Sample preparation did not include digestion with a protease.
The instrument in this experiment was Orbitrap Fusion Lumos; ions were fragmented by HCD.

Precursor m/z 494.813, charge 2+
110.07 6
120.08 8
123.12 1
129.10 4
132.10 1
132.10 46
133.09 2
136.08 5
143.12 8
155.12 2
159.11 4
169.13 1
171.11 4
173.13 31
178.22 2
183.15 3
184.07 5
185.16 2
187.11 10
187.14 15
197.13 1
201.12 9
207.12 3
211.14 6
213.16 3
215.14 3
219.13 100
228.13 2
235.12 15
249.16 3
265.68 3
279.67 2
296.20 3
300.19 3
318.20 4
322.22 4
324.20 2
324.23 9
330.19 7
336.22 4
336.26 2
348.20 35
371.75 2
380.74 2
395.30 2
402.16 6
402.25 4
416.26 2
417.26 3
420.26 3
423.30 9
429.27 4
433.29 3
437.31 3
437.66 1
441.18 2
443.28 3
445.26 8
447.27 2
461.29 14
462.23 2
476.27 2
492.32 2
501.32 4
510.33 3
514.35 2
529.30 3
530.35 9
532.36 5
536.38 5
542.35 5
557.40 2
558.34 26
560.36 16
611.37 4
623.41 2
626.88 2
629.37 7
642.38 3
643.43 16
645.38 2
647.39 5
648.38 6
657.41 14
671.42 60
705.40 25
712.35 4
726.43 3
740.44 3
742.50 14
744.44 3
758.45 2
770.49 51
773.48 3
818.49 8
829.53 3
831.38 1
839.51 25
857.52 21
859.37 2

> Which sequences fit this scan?
1) LPHPIIVSI | 99%

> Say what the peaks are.
110.07: imm. H; 132.10: y1; 159.11: int. VS-CO; 183.15: a2; 185.16: int. IV-CO; 187.11: int. VS; 201.12: y2-H2O; 207.12: int. PH-CO; 211.14: b2; 213.16: int. IV; 219.13: y2; 235.12: int. PH; 279.67: b5++; 300.19: y3-H2O; 318.20: y3; 324.23: int. PII; 330.19: b3-H2O; 336.22: b6++; 348.20: b3; 380.74: y7-H2O++; 417.26: a4; 420.26: b8-H2O++; 423.30: int. PIIV; 429.27: b8++; 445.26: b4; 461.29: int. HPII; 510.33: int. PIIVS; 530.35: a5; 558.34: b5; 623.41: y6-H2O; 643.43: a6; 657.41: int. PHPIIV; 671.42: b6; 742.50: a7; 770.49: b7; 829.53: a8; 839.51: b8-H2O; 857.52: b8

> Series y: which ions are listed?
y1, y2 and y3.

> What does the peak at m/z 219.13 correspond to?
m/z 219.13, ion y2, the last 2 residues (SI), charge 1+.